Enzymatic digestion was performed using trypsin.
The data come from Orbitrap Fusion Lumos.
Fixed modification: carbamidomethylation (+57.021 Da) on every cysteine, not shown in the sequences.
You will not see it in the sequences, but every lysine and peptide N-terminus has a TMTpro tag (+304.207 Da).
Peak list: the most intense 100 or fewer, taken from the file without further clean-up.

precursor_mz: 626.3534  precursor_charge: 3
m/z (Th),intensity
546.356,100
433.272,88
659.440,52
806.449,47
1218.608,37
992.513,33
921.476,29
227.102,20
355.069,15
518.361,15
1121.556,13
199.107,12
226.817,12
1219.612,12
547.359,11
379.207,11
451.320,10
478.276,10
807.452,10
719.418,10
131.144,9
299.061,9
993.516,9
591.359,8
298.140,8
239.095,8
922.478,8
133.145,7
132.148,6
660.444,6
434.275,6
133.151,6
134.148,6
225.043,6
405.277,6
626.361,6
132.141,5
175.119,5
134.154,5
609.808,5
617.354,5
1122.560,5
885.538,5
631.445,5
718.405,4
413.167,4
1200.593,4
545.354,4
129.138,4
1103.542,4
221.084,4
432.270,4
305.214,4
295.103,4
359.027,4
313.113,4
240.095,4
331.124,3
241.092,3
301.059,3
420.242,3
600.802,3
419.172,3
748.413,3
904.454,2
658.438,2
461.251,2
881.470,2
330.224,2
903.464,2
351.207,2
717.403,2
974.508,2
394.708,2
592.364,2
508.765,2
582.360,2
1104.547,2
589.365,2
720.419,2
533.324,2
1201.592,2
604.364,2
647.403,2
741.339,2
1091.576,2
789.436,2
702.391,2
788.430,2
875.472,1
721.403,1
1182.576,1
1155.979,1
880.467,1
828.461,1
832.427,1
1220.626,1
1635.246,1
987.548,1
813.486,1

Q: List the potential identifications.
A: QILPEAS[Formyl]SQIVGFR
Confidence: strong, 90%

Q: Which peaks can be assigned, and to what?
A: reporter 129.138, reporter 131.144, reporter 132.141, reporter 132.148, reporter 133.145, reporter 133.151, reporter 134.148, reporter 134.154, y1 175.119, int. PE-CO 199.107, int. PE 227.102, int. PEA 298.140, whole tag 305.214, int. S[Formyl]SQ-H2O 313.113, int. S[Formyl]SQ 331.124, y3 379.207, a1 405.277, int. PEAS[Formyl] 413.167, b1 433.272, b1 isotope 434.275, y4 478.276, a2 518.361, b2 546.356, b2 isotope 547.359, y5 591.359, y5 isotope 592.364, y11-H2O++ 600.802, y11++ 609.808, a3 631.445, b3 659.440, b3 isotope 660.444, y6-NH3 702.391, y6 719.418, y6 isotope 720.419, y7 806.449, y7 isotope 807.452, b5 885.538, y8-H2O 903.464, y8-NH3 904.454, y8 921.476, y8 isotope 922.478, y9-H2O 974.508, y9 992.513, y9 isotope 993.516, y10-H2O 1103.542, y10-H2O isotope 1104.547, y10 1121.556, y10 isotope 1122.560, y11-H2O 1200.593, y11-H2O isotope 1201.592, y11 1218.608, y11 isotope 1219.612

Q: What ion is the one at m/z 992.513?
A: You are looking at y9 at m/z 992.513, which corresponds to the last 9 residues (ASSQIVGFR), charge 1+.

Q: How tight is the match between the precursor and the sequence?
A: Referenced to the computed m/z of 626.3532, the error is +0.2 ppm.

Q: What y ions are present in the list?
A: y1, y3, y4, y5, y6, y7, y8, y9, y10 and y11.